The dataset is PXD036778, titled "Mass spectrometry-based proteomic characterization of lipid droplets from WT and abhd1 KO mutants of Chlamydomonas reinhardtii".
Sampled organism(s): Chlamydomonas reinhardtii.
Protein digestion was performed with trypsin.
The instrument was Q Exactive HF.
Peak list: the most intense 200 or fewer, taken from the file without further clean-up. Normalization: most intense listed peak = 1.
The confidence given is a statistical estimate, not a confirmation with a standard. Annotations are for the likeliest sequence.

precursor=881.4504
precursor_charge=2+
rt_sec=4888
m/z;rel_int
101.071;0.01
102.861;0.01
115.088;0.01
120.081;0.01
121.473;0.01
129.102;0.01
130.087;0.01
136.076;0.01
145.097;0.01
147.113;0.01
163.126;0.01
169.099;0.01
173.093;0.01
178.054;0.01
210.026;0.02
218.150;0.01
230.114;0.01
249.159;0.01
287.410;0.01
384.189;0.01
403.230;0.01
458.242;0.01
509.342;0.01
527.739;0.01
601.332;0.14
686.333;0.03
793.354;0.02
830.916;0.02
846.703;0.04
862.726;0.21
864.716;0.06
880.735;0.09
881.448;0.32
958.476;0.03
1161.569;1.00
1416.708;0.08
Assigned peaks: y1 +K (147.113), y2 +A (218.150), y4 +GQ (403.230), y6 +PT (601.332), b2 +TA (173.093), b3 +G (230.114), b10 (1161.569), y1-H2O (129.102), y1-NH3 (130.087), b5-H2O (458.242), a2 (145.097), precursor++ (881.448), int PTGQ (384.189), imm(Q) (101.071), imm(F) (120.081)
Plausible peptides:
1. TAGFVWREVDPTGQAK [probable]
Formula: C79H120N22O24; Precursor mass error: +0.9 ppm; Matched intensity: 71%; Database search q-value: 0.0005; Organism: Chlamydomonas reinhardtii; Precursor neutral mass: 1760.886 Da; Residues the ladder does not order: T1-A2, F4-D10, P11-T12, G13-Q14